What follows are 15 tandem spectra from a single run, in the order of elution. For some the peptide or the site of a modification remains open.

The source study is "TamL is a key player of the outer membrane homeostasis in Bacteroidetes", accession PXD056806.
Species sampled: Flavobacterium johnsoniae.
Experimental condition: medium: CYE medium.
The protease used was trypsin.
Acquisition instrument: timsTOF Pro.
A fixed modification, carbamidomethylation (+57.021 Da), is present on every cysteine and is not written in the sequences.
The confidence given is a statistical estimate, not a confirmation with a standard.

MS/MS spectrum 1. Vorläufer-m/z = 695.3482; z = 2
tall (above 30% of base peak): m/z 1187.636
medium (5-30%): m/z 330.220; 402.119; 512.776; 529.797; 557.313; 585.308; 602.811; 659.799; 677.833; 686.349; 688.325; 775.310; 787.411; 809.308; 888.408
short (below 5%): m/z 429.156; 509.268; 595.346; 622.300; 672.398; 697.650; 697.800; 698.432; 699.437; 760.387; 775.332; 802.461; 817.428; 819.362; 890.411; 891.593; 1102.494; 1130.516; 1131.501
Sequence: SDERTEGLQNLK - 0.99
Precursor mass error: -5.6 ppm
Peak annotations: 1187.636 = y10, 888.408 = b8, 686.349 = precursor-H2O++, 585.308 = y10-H2O++, 529.797 = y9++, 1130.516 = b10, 775.332 = b7, 672.398 = y6, 622.300 = b11++

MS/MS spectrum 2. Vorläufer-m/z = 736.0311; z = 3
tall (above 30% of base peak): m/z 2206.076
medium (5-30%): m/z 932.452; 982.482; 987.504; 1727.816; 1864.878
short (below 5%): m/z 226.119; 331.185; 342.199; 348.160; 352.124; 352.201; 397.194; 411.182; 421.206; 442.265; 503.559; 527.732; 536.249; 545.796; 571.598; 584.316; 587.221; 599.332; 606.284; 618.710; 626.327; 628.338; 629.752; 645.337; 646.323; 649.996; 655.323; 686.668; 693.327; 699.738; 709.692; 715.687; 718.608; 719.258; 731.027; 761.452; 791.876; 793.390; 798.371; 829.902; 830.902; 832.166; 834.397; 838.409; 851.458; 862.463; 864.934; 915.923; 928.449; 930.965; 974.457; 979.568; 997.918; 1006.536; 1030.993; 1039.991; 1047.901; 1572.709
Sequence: IEVHFGDENGEKFSLNDKK - 0.90
Precursor mass error: +0.6 ppm
Peak annotations: 2206.076 = precursor, 1864.878 = y16, 1727.816 = y15, 982.482 = y17++, 626.327 = b5, 655.323 = y17+++, 979.568 = y8, 545.796 = y9-H2O++, 798.371 = b7, 851.458 = y7, 342.199 = b3, 1572.709 = b14-NH3

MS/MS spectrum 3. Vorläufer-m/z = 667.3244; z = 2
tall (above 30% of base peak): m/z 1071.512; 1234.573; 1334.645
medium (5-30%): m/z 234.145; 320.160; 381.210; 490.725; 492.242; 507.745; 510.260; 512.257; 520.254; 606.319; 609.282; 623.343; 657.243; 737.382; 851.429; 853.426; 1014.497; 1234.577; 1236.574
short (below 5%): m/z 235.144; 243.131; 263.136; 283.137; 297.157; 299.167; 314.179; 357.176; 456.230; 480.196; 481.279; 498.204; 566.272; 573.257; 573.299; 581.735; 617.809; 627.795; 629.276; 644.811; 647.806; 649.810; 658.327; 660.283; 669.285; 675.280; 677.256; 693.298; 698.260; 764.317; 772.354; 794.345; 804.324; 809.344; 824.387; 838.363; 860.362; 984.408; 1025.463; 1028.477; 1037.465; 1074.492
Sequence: VYGYNNIEFSK - 0.99
Precursor mass error: -0.6 ppm
Peak annotations: 1071.512 = y9, 1234.573 = y10, 851.429 = y7, 510.260 = y4, 1014.497 = y8, 609.282 = y10-NH3++, 623.343 = y5, 507.745 = y8++, 320.160 = b3, 492.242 = y4-H2O, 606.319 = y5-NH3, 381.210 = y3, 234.145 = y2, 737.382 = y6, 235.144 = a2, 263.136 = b2, 693.298 = b6-H2O, 658.327 = precursor-H2O++, 824.387 = b7, 357.176 = int NIE

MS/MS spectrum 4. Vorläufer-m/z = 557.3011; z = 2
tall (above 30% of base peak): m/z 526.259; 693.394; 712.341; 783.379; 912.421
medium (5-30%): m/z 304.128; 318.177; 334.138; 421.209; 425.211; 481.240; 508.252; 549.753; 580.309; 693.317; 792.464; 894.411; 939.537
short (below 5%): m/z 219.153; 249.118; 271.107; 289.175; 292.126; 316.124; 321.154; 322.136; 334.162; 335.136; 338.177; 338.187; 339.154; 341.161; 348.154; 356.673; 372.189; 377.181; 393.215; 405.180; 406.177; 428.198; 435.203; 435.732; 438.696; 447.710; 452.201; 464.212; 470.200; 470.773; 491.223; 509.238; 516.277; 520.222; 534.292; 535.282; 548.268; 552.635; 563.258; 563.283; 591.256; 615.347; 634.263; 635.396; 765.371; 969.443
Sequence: SSFVLVYGNK - 0.99
Precursor mass error: +0.9 ppm
Peak annotations: 693.394 = y6, 792.464 = y7, 580.309 = y5, 481.240 = y4, 318.177 = y3, 939.537 = y8, 304.128 = b3-H2O, 421.209 = b4, 516.277 = b5-H2O, 322.136 = b3, 464.212 = y4-NH3, 335.136 = int YGN, 615.347 = b6-H2O, 534.292 = b5, 563.283 = y5-NH3, 393.215 = a4

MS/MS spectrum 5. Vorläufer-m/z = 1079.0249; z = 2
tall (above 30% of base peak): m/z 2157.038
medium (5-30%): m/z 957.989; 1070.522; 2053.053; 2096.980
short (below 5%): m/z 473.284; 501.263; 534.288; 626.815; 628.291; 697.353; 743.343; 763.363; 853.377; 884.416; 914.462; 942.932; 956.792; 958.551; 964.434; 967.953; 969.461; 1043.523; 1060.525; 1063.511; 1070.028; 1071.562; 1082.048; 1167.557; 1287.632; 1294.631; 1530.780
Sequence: QDPTSVNQNLSLYYTQSAK - 0.60; else another sequence or form - 0.40
Peak annotations: 2157.038 = precursor, 1070.522 = precursor-NH3++, 1060.525 = y9, 534.288 = y5, 1043.523 = y9-NH3, 1070.028 = precursor-H2O++, 628.291 = b6, 697.353 = y6, 853.377 = b8-NH3

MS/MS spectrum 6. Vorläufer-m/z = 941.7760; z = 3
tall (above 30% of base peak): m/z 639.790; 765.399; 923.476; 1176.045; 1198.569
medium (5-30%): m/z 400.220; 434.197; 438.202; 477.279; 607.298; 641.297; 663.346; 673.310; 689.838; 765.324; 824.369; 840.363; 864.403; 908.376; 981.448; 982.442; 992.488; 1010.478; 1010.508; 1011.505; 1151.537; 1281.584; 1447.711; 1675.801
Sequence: SHNVVSNENPAEVTFTSSGTTGMITSR - 0.90
Precursor mass error: -2.8 ppm
Peak annotations: 923.476 = y9, 1198.569 = y12, 765.399 = y7, 639.790 = b12++, 1281.584 = b25++, 438.202 = b4, 981.448 = b9, 400.220 = int NVVS, 992.488 = y10-H2O, 434.197 = b8++, 864.403 = y17-H2O++, 1010.508 = y10

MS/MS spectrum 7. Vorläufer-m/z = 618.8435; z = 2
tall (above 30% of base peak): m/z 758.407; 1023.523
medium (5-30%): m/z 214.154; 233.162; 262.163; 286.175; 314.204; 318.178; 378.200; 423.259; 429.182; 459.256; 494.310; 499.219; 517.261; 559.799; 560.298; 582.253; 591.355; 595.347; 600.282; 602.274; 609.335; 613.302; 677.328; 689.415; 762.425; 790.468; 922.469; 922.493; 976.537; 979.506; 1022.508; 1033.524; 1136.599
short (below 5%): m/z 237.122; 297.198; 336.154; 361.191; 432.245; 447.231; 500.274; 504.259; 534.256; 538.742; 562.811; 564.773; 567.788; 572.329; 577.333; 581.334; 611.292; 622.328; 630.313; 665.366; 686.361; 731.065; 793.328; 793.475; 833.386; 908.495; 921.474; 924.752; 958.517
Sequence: LFGETVIVGSSK - 0.90
Precursor mass error: -3.0 ppm
Peak annotations: 790.468 = y8, 976.537 = y10, 233.162 = a2, 689.415 = y7, 318.178 = b3, 459.256 = y5-H2O, 378.200 = y4, 958.517 = y10-H2O, 447.231 = b4
Likely interfering peptide: VITYYTALYK (2+, m/z 617.84): 423.259 = y3, 595.347 = y5, 758.407 = y6, 921.474 = y7

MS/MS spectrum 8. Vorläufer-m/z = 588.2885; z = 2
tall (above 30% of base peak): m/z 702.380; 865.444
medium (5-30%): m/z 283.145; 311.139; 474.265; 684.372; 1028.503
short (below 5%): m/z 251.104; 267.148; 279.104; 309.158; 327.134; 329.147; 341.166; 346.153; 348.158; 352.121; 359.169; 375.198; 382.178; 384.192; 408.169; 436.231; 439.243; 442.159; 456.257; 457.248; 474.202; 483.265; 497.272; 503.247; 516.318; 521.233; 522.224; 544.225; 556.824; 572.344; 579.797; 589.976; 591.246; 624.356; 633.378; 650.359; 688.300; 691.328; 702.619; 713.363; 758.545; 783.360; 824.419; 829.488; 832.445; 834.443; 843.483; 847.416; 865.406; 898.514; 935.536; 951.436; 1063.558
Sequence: FYYDIVAER - 0.99
Precursor mass error: -2.9 ppm
Peak annotations: 865.444 = y7, 702.380 = y6, 474.265 = y4, 311.139 = b2, 283.145 = a2, 1028.503 = y8, 684.372 = y6-H2O, 375.198 = y3, 474.202 = b3, 442.159 = int YYD, 456.257 = y4-H2O, 327.134 = int YY

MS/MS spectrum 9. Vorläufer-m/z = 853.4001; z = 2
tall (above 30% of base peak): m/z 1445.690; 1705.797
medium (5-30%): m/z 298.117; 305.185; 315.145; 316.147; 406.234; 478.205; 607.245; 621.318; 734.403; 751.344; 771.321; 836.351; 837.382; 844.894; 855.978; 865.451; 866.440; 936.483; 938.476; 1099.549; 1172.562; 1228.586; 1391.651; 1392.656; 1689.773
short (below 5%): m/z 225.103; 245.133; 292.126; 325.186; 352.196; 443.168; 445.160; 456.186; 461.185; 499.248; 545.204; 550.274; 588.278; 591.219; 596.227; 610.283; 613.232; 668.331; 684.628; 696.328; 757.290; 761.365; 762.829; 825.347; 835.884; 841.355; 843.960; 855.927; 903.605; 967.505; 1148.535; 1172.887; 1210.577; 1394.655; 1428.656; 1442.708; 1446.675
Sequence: WQYEYAMLSQTGTK - 0.99
Precursor mass error: +2.3 ppm
Peak annotations: 1705.797 = precursor, 1099.549 = y10, 734.403 = y7, 298.117 = b2-NH3, 621.318 = y6, 607.245 = b4, 1392.656 = y12 iso1, 315.145 = b2, 844.894 = precursor-NH3++, 936.483 = y9, 305.185 = y3, 1391.651 = y12, 1228.586 = y11, 478.205 = b3, 865.451 = y8, 406.234 = y4, 751.344 = y13-H2O++, 550.274 = y10++, 841.355 = b6, 461.185 = b3-NH3, 1210.577 = y11-H2O, 696.328 = y12++

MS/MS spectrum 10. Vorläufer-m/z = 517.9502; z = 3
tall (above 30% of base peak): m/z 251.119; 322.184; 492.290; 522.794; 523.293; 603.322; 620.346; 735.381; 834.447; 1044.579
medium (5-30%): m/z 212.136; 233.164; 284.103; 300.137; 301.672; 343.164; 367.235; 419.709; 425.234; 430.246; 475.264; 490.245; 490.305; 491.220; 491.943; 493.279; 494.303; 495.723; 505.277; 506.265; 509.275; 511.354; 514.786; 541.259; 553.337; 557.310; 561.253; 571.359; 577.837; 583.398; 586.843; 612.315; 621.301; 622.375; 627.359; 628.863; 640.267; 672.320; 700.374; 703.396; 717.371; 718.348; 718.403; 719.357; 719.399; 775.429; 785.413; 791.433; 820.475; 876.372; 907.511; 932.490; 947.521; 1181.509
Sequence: FMTKPLVDQGIFR - 0.99
Precursor mass error: +0.5 ppm
Peak annotations: 735.381 = y6, 620.346 = y5, 1044.579 = y9, 603.322 = y5-NH3, 251.119 = a2, 492.290 = y4, 834.447 = y7, 322.184 = y2, 523.293 = y9++ iso1, 522.794 = y9++, 586.843 = y10++, 932.490 = b8, 577.837 = y10-H2O++, 700.374 = b6-H2O, 718.403 = b6, 628.863 = y11-NH3++, 718.348 = y6-NH3, 947.521 = y8, 475.264 = y4-NH3, 717.371 = y6-H2O, 490.245 = b4-H2O

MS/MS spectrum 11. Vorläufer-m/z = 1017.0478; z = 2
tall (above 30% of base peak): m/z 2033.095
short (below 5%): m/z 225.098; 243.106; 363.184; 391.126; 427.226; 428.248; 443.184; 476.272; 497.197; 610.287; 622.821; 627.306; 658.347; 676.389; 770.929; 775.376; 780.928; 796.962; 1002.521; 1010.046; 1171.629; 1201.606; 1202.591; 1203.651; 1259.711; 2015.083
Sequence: NQAEALFLDKNISLISEK - 0.90
Precursor mass error: -1.5 ppm
Peak annotations: 627.306 = b6, 443.184 = b4, 225.098 = b2-H2O, 622.821 = b11++, 676.389 = y6, 497.197 = b5-NH3, 1259.711 = y11, 363.184 = y3, 610.287 = b6-NH3, 243.106 = b2, 476.272 = y4

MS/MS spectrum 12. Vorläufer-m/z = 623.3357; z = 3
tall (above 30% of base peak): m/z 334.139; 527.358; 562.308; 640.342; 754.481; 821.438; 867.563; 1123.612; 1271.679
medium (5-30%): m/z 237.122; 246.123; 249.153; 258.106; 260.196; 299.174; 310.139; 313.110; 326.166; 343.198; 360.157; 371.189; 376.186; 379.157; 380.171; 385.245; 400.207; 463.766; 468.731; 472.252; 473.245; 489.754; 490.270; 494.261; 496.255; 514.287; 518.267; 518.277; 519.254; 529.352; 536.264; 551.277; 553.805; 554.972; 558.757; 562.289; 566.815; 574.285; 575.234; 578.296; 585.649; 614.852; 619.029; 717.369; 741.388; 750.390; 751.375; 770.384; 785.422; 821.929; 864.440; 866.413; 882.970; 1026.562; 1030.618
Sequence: NIAADLFPTALTHNEIK - 0.90
Precursor mass error: +0.7 ppm
Peak annotations: 1123.612 = y10, 562.308 = y10++, 640.342 = y5, 1026.562 = y9, 741.388 = y6, 260.196 = y2, 299.174 = b3, 553.805 = y10-NH3++, 785.422 = y14++, 376.186 = int DLF

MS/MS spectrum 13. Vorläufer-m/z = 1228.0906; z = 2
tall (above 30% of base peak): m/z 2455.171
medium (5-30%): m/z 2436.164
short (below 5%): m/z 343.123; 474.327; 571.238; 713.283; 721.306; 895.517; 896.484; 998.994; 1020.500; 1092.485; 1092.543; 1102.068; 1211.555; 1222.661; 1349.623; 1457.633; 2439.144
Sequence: NGTDVDQNNFQIQSGSFETLIK - 0.60; else another sequence or form - 0.40
Peak annotations: 2455.171 = precursor, 474.327 = y4, 1222.661 = y11, 1092.543 = y10-NH3, 713.283 = b7-NH3, 1457.633 = b13-NH3

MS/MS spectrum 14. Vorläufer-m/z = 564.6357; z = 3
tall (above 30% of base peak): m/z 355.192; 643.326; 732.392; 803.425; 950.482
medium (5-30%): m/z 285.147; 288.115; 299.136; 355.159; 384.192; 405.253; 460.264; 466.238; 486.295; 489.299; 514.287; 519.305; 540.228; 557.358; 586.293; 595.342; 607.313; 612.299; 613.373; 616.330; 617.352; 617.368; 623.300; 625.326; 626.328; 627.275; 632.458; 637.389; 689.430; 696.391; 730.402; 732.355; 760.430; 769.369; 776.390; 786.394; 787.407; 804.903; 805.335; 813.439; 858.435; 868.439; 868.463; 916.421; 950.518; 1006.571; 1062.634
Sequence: ESALLEVFADVNGVTK - 0.90
Precursor mass error: +4.4 ppm
Peak annotations: 732.392 = y7, 803.425 = y8, 643.326 = b6, 950.482 = y9, 288.115 = b3, 617.368 = y6, 514.287 = b5, 486.295 = a5, 786.394 = y8-NH3, 625.326 = b6-H2O

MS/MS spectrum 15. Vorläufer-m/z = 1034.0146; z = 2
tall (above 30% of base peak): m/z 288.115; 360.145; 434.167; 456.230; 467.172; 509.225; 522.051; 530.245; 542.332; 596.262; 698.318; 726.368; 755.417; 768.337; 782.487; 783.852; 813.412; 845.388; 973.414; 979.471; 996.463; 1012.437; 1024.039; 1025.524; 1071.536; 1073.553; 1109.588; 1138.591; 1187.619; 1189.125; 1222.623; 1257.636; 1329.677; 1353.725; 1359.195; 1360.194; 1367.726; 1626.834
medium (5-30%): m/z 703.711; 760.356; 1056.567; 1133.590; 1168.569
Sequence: TAEEVDTVILWLTGYNDK - 0.90
Precursor mass error: -3.0 ppm
Peak annotations: 596.262 = y5, 1222.623 = y10, 530.245 = b5, 1025.524 = precursor-NH3++, 845.388 = b8, 979.471 = y8-NH3, 996.463 = y8, 1257.636 = b11, 1071.536 = b10